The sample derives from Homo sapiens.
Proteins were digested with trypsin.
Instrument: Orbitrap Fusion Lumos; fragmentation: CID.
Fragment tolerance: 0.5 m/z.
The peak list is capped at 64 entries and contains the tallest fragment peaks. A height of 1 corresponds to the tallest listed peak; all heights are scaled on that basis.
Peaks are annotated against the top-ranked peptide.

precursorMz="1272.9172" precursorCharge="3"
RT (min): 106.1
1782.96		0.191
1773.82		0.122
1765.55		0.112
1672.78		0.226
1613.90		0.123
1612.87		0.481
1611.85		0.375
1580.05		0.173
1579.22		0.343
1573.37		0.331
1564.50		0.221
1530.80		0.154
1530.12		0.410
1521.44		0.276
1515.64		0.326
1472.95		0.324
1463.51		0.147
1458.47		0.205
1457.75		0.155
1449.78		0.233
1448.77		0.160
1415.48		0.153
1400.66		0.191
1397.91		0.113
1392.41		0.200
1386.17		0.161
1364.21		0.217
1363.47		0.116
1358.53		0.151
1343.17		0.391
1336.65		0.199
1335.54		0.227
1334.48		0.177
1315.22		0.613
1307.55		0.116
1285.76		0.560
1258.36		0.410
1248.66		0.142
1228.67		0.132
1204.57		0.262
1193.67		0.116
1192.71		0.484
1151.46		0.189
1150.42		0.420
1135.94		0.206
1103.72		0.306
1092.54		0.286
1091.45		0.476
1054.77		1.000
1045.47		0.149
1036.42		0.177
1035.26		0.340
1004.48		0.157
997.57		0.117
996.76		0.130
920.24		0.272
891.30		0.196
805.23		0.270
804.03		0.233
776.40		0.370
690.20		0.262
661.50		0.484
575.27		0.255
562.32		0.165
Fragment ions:
- y(3) +GEK(tmt), 562.32
- y(4) +V, 661.50
- y(5) +D, 776.40
- y(6) +D, 891.30
- y(7) +L, 1004.48
- y(8) +S, 1091.45
- y(9) +I, 1204.57
- y(10) +M, 1335.54
- y(11) +L, 1448.77
- y(12) +Y, 1611.85
- y(19)^2+, 1334.48
- y(23)^2+, 1564.50
- b(3) +(tmt)-TED, 575.27
- b(4) +D, 690.20
- b(5) +D, 805.23
- b(6) +D, 920.24
- b(7) +D, 1035.26
- b(8) +D, 1150.42
- b(10)^2+ +VK(tmt), 804.03
- b(15)^2+, 1103.72
- b(18)^2+ +YLM, 1307.55
- b(19)^2+ +I, 1363.47
- b(21)^2+ +SL, 1463.51
- b(22)^2+ +D, 1521.44
- y(22)-H3PO4^2+, 1457.75
- b(14)-H3PO4^2+, 996.76
- b(15)-H3PO4^2+, 1054.77
- b(16)-H3PO4^2+, 1135.94
- b(17)-H3PO4^2+, 1192.71
- b(18)-H3PO4^2+, 1258.36
- b(20)-H3PO4^2+, 1358.53
- b(23)-H3PO4^2+, 1530.12
- b(7) isotope, 1036.42
- y(8) isotope, 1092.54
- b(8) isotope, 1151.46
- y(10) isotope, 1336.65
Likeliest peptide: (tmt)-TEDDDDDDVK(tmt)STS(ph)EDYLMISLDDVGEK(tmt), probability 0.50; alternatively (tmt)-TEDDDDDDVK(tmt)S(ph)TSEDYLMISLDDVGEK(tmt), probability 0.25; alternatively (tmt)-TEDDDDDDVK(tmt)ST(ph)SEDYLMISLDDVGEK(tmt), probability 0.25
Same sequence; the site is what is uncertain.
Organism: Homo sapiens